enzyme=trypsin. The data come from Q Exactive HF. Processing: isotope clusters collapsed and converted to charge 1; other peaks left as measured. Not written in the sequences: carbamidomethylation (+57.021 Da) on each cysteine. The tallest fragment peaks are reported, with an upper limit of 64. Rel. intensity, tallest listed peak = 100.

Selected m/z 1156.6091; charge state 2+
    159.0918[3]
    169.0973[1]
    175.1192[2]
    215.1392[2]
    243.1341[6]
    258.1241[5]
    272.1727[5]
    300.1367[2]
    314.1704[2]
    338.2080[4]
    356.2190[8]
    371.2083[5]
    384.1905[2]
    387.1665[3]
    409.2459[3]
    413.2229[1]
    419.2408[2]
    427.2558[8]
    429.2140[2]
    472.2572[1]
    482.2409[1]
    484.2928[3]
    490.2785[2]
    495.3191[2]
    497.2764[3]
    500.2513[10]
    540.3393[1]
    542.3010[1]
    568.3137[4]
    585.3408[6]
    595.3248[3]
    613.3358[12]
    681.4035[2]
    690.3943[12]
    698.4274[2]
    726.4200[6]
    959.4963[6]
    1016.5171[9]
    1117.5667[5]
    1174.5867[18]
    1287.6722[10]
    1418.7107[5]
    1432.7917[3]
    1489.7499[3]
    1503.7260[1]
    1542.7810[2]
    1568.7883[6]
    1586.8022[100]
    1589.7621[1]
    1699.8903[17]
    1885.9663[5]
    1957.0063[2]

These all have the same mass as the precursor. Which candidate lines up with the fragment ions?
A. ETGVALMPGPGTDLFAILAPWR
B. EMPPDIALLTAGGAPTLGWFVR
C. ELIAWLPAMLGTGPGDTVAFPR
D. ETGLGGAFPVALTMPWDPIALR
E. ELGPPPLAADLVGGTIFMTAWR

The answer is C. Matches (b and y ions) = 1 for A, 1 for B, 21 for C, 1 for D and 3 for E.

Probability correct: 0.99
Assigned peaks:
1586.8022 y(16)
1174.5867 y(12)
1699.8903 y(17)
690.3943 y(6)
613.3358 b(5)
1287.6722 y(13)
1016.5171 y(10)
427.2558 b(4)
356.2190 b(3)
1568.7883 y(16)-H2O
243.1341 b(2)
726.4200 b(6)
585.3408 a(5)
959.4963 y(9)
1885.9663 y(18)
272.1727 y(2)
258.1241 AW internal
1418.7107 y(14)
371.2083 IAW internal
1117.5667 y(11)
338.2080 b(3)-H2O
159.0918 W immonium
595.3248 b(5)-H2O
409.2459 b(4)-H2O
1489.7499 y(15)
484.2928 LIAW internal
419.2408 y(3)
490.2785 y(4)
300.1367 PAM internal
215.1392 a(2)
698.4274 a(6)
175.1192 y(1)
1957.0063 y(19)
413.2229 LPAM internal
169.0973 PA internal